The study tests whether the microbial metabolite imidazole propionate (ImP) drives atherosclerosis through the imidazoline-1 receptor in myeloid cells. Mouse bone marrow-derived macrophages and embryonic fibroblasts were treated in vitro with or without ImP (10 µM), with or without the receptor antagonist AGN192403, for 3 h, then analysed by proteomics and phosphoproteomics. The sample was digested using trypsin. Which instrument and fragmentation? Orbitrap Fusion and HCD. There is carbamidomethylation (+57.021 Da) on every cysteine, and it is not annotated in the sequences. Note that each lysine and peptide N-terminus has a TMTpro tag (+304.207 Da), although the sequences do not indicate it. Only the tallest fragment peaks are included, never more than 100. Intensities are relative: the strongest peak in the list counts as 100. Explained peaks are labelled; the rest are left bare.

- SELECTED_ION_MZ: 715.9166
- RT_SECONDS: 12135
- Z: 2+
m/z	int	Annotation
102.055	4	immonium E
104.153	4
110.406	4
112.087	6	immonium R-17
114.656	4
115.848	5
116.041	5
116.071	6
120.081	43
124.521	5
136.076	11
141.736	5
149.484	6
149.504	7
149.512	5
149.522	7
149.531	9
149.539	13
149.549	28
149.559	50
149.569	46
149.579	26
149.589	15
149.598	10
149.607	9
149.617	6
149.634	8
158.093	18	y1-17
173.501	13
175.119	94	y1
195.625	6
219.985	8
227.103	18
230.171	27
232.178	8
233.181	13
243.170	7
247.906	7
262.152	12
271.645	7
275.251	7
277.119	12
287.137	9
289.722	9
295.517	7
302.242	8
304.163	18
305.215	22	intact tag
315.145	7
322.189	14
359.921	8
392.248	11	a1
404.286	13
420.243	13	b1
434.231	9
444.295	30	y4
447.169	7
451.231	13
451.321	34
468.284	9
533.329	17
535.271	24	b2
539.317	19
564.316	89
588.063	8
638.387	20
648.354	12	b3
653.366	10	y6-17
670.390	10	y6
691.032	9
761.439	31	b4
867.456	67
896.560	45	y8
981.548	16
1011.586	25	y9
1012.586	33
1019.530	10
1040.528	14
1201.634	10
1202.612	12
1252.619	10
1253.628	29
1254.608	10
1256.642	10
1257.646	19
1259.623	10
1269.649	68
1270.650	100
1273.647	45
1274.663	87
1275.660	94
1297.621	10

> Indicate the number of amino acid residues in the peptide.
Its length is 10 residues.

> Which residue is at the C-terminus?
The residue is arginine (R).

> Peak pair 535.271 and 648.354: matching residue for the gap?
The gap amounts to 113.083; the matching residue is leucine or isoleucine (L/I) at residue mass 113.084.

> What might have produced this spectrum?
{"DDILPELGVR": "99%"}

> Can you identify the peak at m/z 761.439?
m/z 761.439 is labelled b4, which refers to the first 4 residues (DDIL), charge 1+.

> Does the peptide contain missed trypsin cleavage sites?
No.